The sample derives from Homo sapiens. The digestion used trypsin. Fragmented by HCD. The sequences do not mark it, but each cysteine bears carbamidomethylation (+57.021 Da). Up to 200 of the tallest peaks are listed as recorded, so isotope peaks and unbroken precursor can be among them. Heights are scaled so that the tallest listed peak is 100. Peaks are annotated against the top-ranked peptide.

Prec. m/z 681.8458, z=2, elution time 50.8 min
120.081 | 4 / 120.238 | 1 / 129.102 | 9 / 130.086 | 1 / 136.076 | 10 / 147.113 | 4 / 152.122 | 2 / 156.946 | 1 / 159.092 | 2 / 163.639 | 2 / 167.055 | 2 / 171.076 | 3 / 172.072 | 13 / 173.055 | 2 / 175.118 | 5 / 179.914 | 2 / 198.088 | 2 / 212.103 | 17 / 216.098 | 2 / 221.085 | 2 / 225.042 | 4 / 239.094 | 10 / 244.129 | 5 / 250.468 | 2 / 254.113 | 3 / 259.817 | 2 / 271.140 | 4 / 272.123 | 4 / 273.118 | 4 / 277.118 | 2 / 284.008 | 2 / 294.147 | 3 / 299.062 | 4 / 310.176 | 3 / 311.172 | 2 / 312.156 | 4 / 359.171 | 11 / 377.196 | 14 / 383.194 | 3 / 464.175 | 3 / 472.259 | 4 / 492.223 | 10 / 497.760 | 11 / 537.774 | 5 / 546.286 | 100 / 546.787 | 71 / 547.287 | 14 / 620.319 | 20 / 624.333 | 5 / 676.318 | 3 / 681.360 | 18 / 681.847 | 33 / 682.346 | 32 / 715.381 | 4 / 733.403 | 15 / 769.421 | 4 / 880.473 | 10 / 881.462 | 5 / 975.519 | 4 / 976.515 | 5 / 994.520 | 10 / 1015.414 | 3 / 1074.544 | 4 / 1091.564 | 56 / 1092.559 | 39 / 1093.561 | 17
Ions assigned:
546.286  y9++
546.787  y9++ isotope
1091.564  y9
1092.559  y9 isotope
681.847  parent++
682.346  parent++ isotope
620.319  y5
212.103  internal PN
1093.561  y9 2nd isotope
733.403  y6
547.287  y9++ 2nd isotope
377.196  y3
359.171  internal PNF
497.760  y8++
880.473  y7
994.520  y8
492.223  y4
537.774  y9-NH3++
624.333  y11++
244.129  a3
175.118  y1
1074.544  y9-NH3
272.123  b3
715.381  internal PNFLKD
120.081  imm(F)
254.113  b3-H2O
311.172  internal VPN
173.055  b2
Suggested sequence: N(deam)GVPNFLKDMAR
Confidence in the match: confident, 99%
Competing matches: -
Modifications: deamidation on N1
Error: +0.6 ppm
Matched intensity: 77%
Species: Homo sapiens
Stretches of unproven order: M10-A11